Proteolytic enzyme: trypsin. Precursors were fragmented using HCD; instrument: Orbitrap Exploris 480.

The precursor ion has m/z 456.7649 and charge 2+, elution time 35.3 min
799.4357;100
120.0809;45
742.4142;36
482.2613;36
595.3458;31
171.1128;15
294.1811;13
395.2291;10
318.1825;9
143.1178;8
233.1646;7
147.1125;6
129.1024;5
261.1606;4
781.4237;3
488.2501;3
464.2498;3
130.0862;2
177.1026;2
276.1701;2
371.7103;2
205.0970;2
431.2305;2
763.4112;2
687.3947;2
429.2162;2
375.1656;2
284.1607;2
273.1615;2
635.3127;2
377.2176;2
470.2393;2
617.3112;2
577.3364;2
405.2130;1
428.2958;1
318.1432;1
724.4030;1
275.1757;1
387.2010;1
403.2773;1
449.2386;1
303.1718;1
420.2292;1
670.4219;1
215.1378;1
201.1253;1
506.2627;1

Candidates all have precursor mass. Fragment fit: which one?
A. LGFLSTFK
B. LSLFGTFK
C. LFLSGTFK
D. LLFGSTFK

LGFLSTFK, option A. b and y ion matches: 10 for A, 5 for B, 5 for C and 5 for D.

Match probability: 99%
Assigned peaks:
mz,ion
147.1125,y1
294.1811,y2
395.2291,y3
482.2613,y4
595.3458,y5
742.4142,y6
371.7103,y6++
799.4357,y7
171.1128,b2
318.1825,b3
129.1024,y1-H2O
130.0862,y1-NH3
276.1701,y2-H2O
377.2176,y3-H2O
464.2498,y4-H2O
577.3364,y5-H2O
724.4030,y6-H2O
781.4237,y7-H2O
143.1178,a2
177.1026,internal GF-CO
201.1253,internal LS
205.0970,internal GF
233.1646,internal FL-CO
261.1606,internal FL
405.2130,internal GFLS
449.2386,internal FLST
120.0809,immonium F